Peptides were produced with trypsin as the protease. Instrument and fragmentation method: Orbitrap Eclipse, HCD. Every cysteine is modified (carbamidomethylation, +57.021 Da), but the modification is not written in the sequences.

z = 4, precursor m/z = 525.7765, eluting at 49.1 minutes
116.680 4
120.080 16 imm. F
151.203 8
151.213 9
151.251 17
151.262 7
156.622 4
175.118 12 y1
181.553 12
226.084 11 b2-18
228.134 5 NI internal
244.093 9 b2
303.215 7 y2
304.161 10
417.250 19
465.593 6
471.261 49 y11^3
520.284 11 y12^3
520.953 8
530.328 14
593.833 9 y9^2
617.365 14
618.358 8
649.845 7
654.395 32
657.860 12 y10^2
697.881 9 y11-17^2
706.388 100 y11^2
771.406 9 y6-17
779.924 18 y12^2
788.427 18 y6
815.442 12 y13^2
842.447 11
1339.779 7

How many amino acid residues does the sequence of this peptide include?
A total of 17 residues.

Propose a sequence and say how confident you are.
ENINAFPQEIRQDLEKR
How sure: 0.99
Further peaks fit a co-eluting peptide: IRGVIDMGNSLIER (3+), giving 304.161 [y2]; 417.250 [y3]; 530.328 [y4]; 617.365 [y5]; 654.395 [b6]